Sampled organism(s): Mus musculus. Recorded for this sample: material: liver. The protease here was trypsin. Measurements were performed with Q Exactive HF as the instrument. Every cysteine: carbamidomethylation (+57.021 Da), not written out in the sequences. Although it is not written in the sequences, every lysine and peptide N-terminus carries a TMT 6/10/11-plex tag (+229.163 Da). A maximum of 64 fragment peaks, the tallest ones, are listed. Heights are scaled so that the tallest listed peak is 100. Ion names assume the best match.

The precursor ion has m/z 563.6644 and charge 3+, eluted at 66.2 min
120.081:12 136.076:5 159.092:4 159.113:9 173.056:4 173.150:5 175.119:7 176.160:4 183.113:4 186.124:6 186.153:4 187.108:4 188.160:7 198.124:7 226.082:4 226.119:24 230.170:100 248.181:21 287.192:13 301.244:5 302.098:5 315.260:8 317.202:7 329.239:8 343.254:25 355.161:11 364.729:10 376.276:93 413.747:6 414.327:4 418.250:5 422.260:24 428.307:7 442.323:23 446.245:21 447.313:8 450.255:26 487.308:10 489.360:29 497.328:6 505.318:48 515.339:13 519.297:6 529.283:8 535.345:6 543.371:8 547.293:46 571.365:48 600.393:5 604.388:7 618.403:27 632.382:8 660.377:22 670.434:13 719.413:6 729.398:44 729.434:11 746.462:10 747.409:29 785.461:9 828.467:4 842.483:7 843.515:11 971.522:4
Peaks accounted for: 376.276 (y1), 489.360 (y2), 618.403 (y3), 746.462 (y4), 843.515 (y5), 422.260 (y5^2), 317.202 (b1), 446.245 (b2), 547.293 (b3), 660.377 (b4), 747.409 (b5), 600.393 (y3-H2O), 729.434 (y4-NH3), 364.729 (y4-H2O^2), 413.747 (y5-NH3^2), 529.283 (b3-H2O), 729.398 (b5-H2O), 828.467 (b6-H2O), 418.250 (a2), 519.297 (a3), 632.382 (a4), 719.413 (a5), 159.113 (internal SV-CO), 187.108 (internal SV), 198.124 (internal PQ-CO), 226.119 (internal PQ), 355.161 (internal PQE), 230.170 (cleaved tag)
Peptide candidates:
#1 SETISVPQEIK: 99%
Molecular formula: C69[13C]8H131N15[15N]2O24
Monoisotopic mass: 1687.9762 Da
Precursor mass error: -2.9 ppm
Share of listed intensity explained: 59%
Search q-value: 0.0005
Protein match: Molybdopterin synthase sulfur carrier subunit (Mocs2, Q9Z224)
Taxon: Mus musculus
Residues whose order the peaks leave open: none